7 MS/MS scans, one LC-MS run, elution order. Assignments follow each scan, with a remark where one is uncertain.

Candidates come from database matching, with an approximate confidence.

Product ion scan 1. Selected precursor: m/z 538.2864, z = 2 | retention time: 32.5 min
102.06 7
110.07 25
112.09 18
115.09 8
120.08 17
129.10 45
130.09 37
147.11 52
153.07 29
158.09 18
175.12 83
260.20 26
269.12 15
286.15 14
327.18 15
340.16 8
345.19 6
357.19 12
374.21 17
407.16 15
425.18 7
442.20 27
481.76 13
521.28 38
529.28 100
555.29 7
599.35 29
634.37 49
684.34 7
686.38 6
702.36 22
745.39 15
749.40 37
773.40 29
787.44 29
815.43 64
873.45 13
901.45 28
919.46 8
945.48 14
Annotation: 175.12 [y1 +R]; 374.21 [y3 +AQ]; 521.28 [y4 +F]; 634.37 [y5 +I]; 749.40 [y6 +D]; 481.76 [y8++ +GR]; 327.18 [b3 +[+42.0106]-AGR]; 442.20 [b4 +D]; 555.29 [b5 +I]; 702.36 [b6 +F]; 773.40 [b7 +A]; 901.45 [b8 +Q]; 158.09 [y1-NH3]; 286.15 [y2-NH3]; 357.19 [y3-NH3]; 945.48 [y8-NH3]; 153.07 [b2-H2O]; 425.18 [b4-NH3]; 684.34 [b6-H2O]; 745.39 [a7]; 873.45 [a8]; 529.28 [precursor-H2O++]; 112.09 [R-NH3 immonium]; 120.08 [F immonium]
Leading candidate: [+42.0106]-AGRDIFAQR
ID confidence: 0.90
Modifications: acetylation on the N-terminus | Intensity explained: 62% | Protein: Glycine amidinotransferase, mitochondrial (GATM, P50440) | Precursor neutral mass: 1074.558 Da | Residues whose order the peaks leave open: G2-R3

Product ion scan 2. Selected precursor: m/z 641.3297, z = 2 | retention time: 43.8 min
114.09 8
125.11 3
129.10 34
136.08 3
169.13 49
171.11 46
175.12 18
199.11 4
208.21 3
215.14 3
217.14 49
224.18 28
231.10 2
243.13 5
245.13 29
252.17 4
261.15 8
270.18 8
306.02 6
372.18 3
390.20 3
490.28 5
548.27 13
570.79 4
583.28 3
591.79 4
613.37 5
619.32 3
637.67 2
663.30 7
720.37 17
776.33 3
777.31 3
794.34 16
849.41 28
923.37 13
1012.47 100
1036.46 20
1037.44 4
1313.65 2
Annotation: 175.12 [y1 +R]; 490.28 [y4 +LAM]; 619.32 [y5 +E]; 720.37 [y6 +T]; 849.41 [y7 +E]; 1012.47 [y8 +Y]; 570.79 [y9++ +K]; 270.18 [b2 +[+42.0106]-VK]; 252.17 [b2-H2O]; 114.09 [a1]; 136.08 [Y immonium]
Leading candidate: [+42.0106]-VKYETELAMR
ID confidence: 0.90
Modifications: acetylation on the N-terminus | Intensity explained: 35% | Protein: Keratin, type I cytoskeletal 18 (KRT18, P05783) | Precursor neutral mass: 1280.645 Da | Residues whose order the peaks leave open: L7-M9

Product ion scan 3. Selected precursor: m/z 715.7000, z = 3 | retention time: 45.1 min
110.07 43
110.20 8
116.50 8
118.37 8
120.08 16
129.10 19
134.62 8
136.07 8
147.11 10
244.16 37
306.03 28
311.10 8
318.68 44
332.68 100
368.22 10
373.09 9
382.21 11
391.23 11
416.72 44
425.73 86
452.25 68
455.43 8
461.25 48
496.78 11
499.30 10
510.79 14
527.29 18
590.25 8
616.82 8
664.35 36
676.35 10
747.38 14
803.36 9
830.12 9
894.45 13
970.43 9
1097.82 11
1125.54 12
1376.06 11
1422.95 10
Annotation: 147.11 [y1 +K]; 244.16 [y2 +P]; 391.23 [y3 +F]; 676.35 [y6 +NGN]; 747.38 [y7 +A]; 894.45 [y8 +F]; 527.29 [b4]; 664.35 [b5 +H]; 332.68 [b5++]; 382.21 [b6++ +V]; 425.73 [b7++ +S]; 461.25 [b8++ +A]; 510.79 [b9++ +V]; 129.10 [y1-H2O]; 416.72 [b7-H2O++]; 452.25 [b8-H2O++]; 616.82 [b11-H2O++]; 499.30 [a4]; 110.07 [H immonium]; 120.08 [F immonium]
Leading candidate: REQLHVSAVETFANGNFPK at M+1
ID confidence: 0.99
Modifications: none | Intensity explained: 72% | Protein: Tetratricopeptide repeat protein 38 (TTC38, Q5R3I4) | Precursor neutral mass: 2144.078 Da (M+1 peak) | Residues whose order the peaks leave open: R1-L4, E10-T11, N14-N16

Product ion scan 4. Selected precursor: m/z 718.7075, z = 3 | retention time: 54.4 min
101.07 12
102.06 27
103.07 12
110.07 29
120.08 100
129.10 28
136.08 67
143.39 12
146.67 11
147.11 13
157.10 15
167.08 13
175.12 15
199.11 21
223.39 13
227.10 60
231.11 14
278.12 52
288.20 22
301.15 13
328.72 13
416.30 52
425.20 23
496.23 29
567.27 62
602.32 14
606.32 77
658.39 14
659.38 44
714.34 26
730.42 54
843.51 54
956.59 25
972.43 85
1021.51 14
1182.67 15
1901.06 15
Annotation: 147.11 [y1 +K]; 416.30 [y3 +IR]; 659.38 [y5 +QD]; 730.42 [y6 +A]; 843.51 [y7 +L]; 956.59 [y8 +L]; 1182.67 [y10 +PE]; 278.12 [b3 +[+26.0157]-GGH]; 425.20 [b4 +F]; 496.23 [b5 +A]; 567.27 [b6 +A]; 714.34 [b7 +F]; 972.43 [b9 +EE]; 129.10 [y1-H2O]; 199.11 [internal-EP-CO]; 227.10 [internal-EP]; 101.07 [Q immonium]; 102.06 [E immonium]; 110.07 [H immonium]; 120.08 [F immonium]
Leading candidate: [+26.0157]-GGHFAAFEEPELLAQDIRK
ID confidence: 0.85
Alternatives: another sequence or form, probability 0.15
Modifications: an acetaldehyde adduct on the N-terminus | Intensity explained: 70% | Protein: Epoxide hydrolase 1 (EPHX1, P07099) | Precursor neutral mass: 2153.101 Da | Residues whose order the peaks leave open: G1-H3, P10-E11, Q15-D16, I17-R18

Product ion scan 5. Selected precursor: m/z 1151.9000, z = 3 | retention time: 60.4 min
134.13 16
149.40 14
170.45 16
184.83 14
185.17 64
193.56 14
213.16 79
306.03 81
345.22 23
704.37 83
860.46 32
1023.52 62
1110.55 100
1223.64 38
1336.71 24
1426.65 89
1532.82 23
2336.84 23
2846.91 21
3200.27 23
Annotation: 345.22 [y3 +VAR]; 704.37 [y6 +PFD]; 860.46 [y8 +GV]; 1023.52 [y9 +Y]; 1110.55 [y10 +S]; 1223.64 [y11 +L]; 1336.71 [y12 +L]; 1532.82 [y14 +PV]; 1426.65 [y27++]; 213.16 [b2 +VL]; 185.17 [a2]
Leading candidate: VLMASVGAAC[+57.0215]HSDHGDQPSPVLLSYGVPFDVAR at M+1
ID confidence: 0.90
Modifications: carbamidomethylation on C10 | Intensity explained: 73% | Protein: Selenocysteine lyase (SCLY, Q96I15) | Precursor neutral mass: 3452.678 Da (M+1 peak) | Residues whose order the peaks leave open: V1-L2, M3-V6, G7-S19, P20-V21, G26-V27, P28-D30, V31-R33

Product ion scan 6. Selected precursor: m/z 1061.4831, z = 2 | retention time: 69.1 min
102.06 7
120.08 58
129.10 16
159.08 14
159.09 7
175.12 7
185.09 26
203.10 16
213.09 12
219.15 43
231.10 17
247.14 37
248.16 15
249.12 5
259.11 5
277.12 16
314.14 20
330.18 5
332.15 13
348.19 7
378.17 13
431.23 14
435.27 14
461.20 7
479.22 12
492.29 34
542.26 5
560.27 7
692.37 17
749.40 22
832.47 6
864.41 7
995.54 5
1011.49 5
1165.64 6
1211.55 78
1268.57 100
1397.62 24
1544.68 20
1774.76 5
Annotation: 175.12 [y1 +R]; 435.27 [y3 +FI]; 692.37 [y6 +AAD]; 864.41 [y7 +D[+57.0215]]; 1011.49 [y8 +F]; 1268.57 [y10 +PC[+57.0215]]; 1397.62 [y11 +E]; 1544.68 [y12 +F]; 1774.76 [y14 +TE]; 247.14 [b2 +FV]; 348.19 [b3 +T]; 330.18 [b3-H2O]; 431.23 [b4-H2O]; 560.27 [b5-H2O]; 219.15 [a2]; 185.09 [internal-TT-H2O]; 203.10 [internal-TT]; 213.09 [internal-TE-H2O]; 231.10 [internal-TE]; 249.12 [internal-EF-CO]; 259.11 [internal-EF-H2O]; 277.12 [internal-EF]; 314.14 [internal-TTE-H2O]; 332.15 [internal-TTE]; 378.17 [internal-TEF]; 479.22 [internal-TTEF]; 102.06 [E immonium]; 120.08 [F immonium]
Leading candidate: FVTTEFEPC[+57.0215]FD[+57.0215]AADFIR
ID confidence: 0.55
Alternatives: FVTTEFEPC[+57.0215]FDAAD[+57.0215]FIR, probability 0.20; another sequence or form, probability 0.25
Precursor neutral mass: 2120.952 Da

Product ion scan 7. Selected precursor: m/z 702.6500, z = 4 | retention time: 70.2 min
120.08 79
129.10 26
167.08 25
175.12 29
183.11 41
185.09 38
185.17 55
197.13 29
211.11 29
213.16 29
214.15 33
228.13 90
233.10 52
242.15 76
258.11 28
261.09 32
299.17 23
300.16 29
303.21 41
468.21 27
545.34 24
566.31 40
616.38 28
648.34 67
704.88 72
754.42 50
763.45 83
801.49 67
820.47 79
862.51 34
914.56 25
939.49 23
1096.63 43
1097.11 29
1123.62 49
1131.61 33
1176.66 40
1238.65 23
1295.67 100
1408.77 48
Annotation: 801.49 [y7]; 914.56 [y8 +L]; 1176.66 [y10 +DF]; 1096.63 [y20++]; 261.09 [b2 +EM]; 129.10 [y1-H2O]; 233.10 [a2]; 120.08 [F immonium]
Leading candidate: EMIQLPGARPILDPVDFLGLQDKIK at M+1
ID confidence: 0.60
Alternatives: another sequence or form, probability 0.40
Precursor neutral mass: 2806.571 Da (M+1 peak)

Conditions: The material is from Homo sapiens. Recorded for this sample: run type: fraction series; material: kidney cortex biopsy, pooled; fraction: gel slice 14. The peptides come from proteins digested with trypsin. Which instrument? Q Exactive HF.